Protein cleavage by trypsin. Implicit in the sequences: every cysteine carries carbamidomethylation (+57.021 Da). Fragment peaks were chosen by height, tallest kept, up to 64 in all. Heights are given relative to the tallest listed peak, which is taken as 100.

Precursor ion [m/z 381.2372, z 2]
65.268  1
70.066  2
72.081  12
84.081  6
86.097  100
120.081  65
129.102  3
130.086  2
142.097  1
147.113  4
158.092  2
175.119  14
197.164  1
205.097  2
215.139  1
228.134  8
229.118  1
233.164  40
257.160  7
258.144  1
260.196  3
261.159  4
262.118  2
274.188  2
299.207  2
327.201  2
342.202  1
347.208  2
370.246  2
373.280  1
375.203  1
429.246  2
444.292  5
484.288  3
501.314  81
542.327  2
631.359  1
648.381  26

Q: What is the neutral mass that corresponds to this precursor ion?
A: From (m/z − 1.00728) × 2 we get 760.460 Da.

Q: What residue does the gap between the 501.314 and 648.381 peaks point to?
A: The peaks are 147.067 apart, matching phenylalanine (F) with residue mass 147.068.

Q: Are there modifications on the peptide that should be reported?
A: None to report.

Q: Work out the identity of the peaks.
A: 175.12 (y1 +R); 274.19 (y2 +V); 444.29 (y4 +GL); 501.31 (y5 +G); 648.38 (y6 +F); 261.16 (b2 +LF); 375.20 (b4 +GG); 158.09 (y1-NH3); 257.16 (y2-NH3); 370.25 (y3-NH3); 484.29 (y5-NH3); 631.36 (y6-NH3); 233.16 (a2); 347.21 (a4); 205.10 (internal FG); 228.13 (internal GGL); 262.12 (internal FGG); 327.20 (internal GGLV); 72.08 (imm V); 86.10 (imm L/I); 120.08 (imm F)

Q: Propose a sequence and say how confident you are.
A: {"LFGGLVR": 0.99}